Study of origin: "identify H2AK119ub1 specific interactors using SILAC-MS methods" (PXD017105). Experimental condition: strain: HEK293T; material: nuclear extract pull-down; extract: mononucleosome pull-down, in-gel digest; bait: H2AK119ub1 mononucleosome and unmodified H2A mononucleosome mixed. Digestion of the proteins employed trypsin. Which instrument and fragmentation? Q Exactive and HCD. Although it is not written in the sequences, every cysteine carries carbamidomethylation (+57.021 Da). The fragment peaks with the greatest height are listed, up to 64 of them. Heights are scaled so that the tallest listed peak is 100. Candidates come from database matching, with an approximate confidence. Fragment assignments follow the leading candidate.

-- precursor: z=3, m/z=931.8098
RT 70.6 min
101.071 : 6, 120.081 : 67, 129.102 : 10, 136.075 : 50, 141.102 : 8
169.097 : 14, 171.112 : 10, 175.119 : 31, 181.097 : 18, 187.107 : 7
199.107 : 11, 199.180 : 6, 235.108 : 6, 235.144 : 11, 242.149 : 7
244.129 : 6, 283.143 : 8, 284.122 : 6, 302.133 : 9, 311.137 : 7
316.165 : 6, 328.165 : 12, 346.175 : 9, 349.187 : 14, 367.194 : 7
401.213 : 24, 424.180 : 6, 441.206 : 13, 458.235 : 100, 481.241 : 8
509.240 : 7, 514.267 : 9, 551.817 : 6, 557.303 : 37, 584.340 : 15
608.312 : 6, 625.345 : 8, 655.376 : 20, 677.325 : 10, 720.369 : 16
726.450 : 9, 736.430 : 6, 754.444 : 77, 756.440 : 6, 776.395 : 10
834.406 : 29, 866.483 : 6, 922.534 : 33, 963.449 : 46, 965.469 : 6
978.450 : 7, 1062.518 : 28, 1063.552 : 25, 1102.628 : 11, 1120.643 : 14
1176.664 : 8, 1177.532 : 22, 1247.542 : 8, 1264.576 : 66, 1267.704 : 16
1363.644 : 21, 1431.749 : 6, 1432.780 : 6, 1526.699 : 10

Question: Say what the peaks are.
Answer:
imm F 120.081
imm Y 136.075
PA-CO internal 141.102
PA internal 169.097
GL internal 171.112
y1 175.119
VS internal 187.107
b4-NH3^2 199.107
GLA internal 242.149
b2 244.129
FY-CO internal 283.143
b3-NH3 284.122
VSD internal 302.133
FY internal 311.137
PTF-H2O internal 328.165
PTF internal 346.175
PAPT internal 367.194
y3 401.213
y4-NH3 441.206
y4 458.235
PTFY internal 509.240
PAPTF internal 514.267
b12-H2O^2 551.817
y5 557.303
b6 584.340
b13-H2O^2 625.345
b7 655.376
PAPTFY internal 677.325
y6 720.369
a8 726.450
b8-H2O 736.430
b8 754.444
y7 834.406
b10 922.534
y8 963.449
y9 1062.518
b12-H2O 1102.628
b12 1120.643
y11-NH3 1247.542
y11 1264.576
b13 1267.704
y12 1363.644
y13 1526.699

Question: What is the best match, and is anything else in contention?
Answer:
* KDGLGLAVPAPTFYVSDVENYVGPER: secure

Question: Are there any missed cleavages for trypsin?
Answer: The missed-cleavage count is 1, with no cut after K1.

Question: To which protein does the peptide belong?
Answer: Lysine-specific demethylase PHF2 (PHF2, O75151), residues 132 to 157.